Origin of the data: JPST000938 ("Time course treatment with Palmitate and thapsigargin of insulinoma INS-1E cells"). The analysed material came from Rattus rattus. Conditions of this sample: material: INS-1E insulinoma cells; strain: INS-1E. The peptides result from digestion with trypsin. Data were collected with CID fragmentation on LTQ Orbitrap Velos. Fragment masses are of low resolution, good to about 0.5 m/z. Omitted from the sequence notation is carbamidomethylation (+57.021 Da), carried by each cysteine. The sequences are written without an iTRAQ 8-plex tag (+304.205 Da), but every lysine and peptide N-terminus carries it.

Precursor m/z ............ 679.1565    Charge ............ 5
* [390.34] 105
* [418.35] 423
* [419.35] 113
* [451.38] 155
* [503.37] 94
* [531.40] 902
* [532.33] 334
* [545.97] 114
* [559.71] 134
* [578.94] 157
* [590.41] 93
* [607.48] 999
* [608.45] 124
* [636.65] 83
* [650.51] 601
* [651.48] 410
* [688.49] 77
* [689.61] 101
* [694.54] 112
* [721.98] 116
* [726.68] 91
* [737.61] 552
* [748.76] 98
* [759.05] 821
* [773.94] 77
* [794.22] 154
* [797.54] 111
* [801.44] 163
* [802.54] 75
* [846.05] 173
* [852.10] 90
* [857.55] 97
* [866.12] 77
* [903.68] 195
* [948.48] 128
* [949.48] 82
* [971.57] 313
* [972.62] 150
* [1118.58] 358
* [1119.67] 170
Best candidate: LFEYGGFPPESNYLFLGDYVDRGK
Reliability: 99%
Error: +2.2 ppm
Share of listed intensity explained: 54%
Bonds covered: 11 of 23
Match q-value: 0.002
Stretches of unproven order: F2-E3, P9-Y13, F15-L16, D18-G23
What each peak is:
mz,ion
390.34,a1 or y4^2
418.35,b1
419.35,b1 M+1
451.38,y1
578.94,y7^2
607.48,y8^2
694.54,b3
726.68,y16^3
737.61,y10^2
759.05,y17^3
794.22,y11^2
846.05,y20^3
857.55,b4
903.68,b13^2
971.57,b6
972.62,b6 M+1
1118.58,b7 or b17^2